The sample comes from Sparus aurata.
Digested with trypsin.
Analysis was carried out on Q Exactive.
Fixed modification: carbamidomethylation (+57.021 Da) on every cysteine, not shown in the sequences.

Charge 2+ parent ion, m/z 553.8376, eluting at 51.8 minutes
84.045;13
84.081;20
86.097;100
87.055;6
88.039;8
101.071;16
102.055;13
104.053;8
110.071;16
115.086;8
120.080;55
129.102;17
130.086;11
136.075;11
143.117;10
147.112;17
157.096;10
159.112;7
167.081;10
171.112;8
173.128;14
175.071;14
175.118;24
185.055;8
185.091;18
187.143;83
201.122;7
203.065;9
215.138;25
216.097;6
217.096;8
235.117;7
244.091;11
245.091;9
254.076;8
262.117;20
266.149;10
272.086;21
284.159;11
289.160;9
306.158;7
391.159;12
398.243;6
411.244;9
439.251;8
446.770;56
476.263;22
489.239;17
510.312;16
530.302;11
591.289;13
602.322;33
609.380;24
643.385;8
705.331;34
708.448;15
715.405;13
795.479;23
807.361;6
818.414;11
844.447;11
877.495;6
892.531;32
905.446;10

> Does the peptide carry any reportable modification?
No, none.

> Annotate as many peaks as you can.
175.12 [y_1 +R], 411.24 [y_3 +HV], 510.31 [y_4 +V], 609.38 [y_5 +V], 708.45 [y_6 +V], 795.48 [y_7 +S], 398.24 [y_7++], 892.53 [y_8 +P], 446.77 [y_8++], 215.14 [b_2 +TL], 187.14 [a_2], 266.15 [int. PSV-H2O], 284.16 [int. PSV], 86.10 [immonium L/I], 110.07 [immonium H]

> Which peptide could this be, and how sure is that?
TLPSVVVHVR
Probability: 99%
Next best: nothing close

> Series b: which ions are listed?
b2.